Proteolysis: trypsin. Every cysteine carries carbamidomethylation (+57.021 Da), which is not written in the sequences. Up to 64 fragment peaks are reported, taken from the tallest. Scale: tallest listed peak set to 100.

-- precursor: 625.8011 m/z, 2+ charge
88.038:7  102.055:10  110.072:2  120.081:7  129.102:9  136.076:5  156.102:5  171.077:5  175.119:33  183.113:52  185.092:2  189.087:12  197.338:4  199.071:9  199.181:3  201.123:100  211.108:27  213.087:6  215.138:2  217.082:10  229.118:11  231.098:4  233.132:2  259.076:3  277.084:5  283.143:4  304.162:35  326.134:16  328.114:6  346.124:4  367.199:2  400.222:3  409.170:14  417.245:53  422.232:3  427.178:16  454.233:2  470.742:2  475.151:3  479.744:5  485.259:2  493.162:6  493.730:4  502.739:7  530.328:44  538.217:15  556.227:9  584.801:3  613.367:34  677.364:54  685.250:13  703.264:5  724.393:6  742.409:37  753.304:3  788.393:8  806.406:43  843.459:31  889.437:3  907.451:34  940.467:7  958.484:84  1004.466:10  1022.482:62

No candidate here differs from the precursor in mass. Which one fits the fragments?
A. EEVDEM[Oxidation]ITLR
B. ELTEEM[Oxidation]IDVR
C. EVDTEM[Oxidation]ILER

EVDTEM[Oxidation]ILER, option C. A count of matched b and y ions gives 1 for A, 1 for B and 10 for C.

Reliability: confident, 99%
Fragment annotation:
88.038 → immonium D
102.055 → a1
175.119 → y1
189.087 → int. DT-CO
199.071 → int. DT-H2O
201.123 → a2
211.108 → b2-H2O
213.087 → int. TE-H2O
217.082 → int. DT
229.118 → b2
231.098 → int. TE
259.076 → int. EM[Oxidation]-H2O
277.084 → int. EM[Oxidation]
304.162 → y2
326.134 → b3-H2O
328.114 → int. DTE-H2O
346.124 → int. DTE
400.222 → y3-NH3
417.245 → y3
422.232 → y7-CH4SO++
427.178 → b4-H2O
454.233 → y7++
493.162 → int. DTEM[Oxidation]
502.739 → y8-H2O++
530.328 → y4
556.227 → b5-H2O
613.367 → y5-CH4SO
677.364 → y5
703.264 → b6-H2O
742.409 → y6-CH4SO
788.393 → y6-H2O
806.406 → y6
843.459 → y7-CH4SO
889.437 → y7-H2O
907.451 → y7
958.484 → y8-CH4SO
1004.466 → y8-H2O
1022.482 → y8